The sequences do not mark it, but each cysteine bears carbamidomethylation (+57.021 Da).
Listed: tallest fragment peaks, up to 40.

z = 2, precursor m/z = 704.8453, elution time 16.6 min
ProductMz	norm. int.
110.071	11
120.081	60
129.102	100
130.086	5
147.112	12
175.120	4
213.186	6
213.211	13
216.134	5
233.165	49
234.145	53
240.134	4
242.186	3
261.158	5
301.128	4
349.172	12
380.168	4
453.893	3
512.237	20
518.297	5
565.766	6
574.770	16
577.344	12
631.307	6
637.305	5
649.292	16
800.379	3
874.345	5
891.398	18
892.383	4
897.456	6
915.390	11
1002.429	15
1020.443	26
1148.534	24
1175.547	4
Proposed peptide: FLKENQHYDSK [99%]
Chemical formula: C63H93N17O20
Precursor error: -1.6 ppm
Share of listed intensity explained: 87%
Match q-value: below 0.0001
Source protein: Clathrin heavy chain (DPMN_010657, A0A9D4N2J7)
Taxon: Dreissena polymorpha
Neutral mass: 1407.676 Da
Ions assigned:
mz,ion
110.071,immonium H
120.081,immonium F
129.102,y1-18
130.086,y1-17
147.112,y1
216.134,y2-18
233.165,a2
234.145,y2
242.186,internal LK
261.158,b2
301.128,internal HY
349.172,y3
380.168,internal NQH
512.237,y4
518.297,b4
565.766,y9-18^2
574.770,y9^2
631.307,y10^2
649.292,y5
891.398,y7
897.456,b7
1002.429,y8-18
1020.443,y8
1148.534,y9
1175.547,b9

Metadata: Material from Dreissena polymorpha was analysed. The peptides result from digestion with trypsin. Instrument used: Q Exactive.